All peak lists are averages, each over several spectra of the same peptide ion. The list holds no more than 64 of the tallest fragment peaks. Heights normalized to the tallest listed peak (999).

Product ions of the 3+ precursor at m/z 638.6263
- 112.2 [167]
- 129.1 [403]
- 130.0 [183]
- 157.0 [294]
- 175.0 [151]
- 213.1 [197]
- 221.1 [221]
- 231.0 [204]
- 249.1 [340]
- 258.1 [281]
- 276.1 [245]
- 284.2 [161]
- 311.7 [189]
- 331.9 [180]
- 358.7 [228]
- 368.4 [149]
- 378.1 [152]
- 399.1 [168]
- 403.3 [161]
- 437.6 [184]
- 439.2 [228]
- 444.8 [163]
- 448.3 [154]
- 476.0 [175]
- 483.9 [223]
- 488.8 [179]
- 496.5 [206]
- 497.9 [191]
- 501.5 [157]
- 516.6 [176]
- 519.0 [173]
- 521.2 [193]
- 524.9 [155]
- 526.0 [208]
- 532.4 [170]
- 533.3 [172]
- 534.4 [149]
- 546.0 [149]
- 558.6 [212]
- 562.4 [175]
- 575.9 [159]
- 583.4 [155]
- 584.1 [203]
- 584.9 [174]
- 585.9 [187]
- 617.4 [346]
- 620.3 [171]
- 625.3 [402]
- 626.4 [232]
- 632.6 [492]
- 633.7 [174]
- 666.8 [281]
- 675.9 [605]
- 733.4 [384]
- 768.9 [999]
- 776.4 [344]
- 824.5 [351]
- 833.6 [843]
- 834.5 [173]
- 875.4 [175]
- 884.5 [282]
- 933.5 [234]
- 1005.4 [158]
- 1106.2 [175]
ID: M[+15.9949]TEADTGSTEVKDKEEK
Estimated confidence: secure
PTMs: oxidation on M1
Assignments: 276.1 -> y2; 533.3 -> y4; 776.4 -> y6; 875.4 -> y7; 625.3 -> y11++; 675.9 -> y12++; 733.4 -> y13++; 768.9 -> y14++; 833.6 -> y15++; 249.1 -> b2; 378.1 -> b3; 129.1 -> y1-H2O; 824.5 -> y15-H2O++; 231.0 -> b2-H2O; 221.1 -> a2; 632.6 -> precursor-H2O+++

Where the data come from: The sample is from Zea mays. The experiment used HCD for fragmentation. The fragment scans are low resolution (about ±0.5 m/z).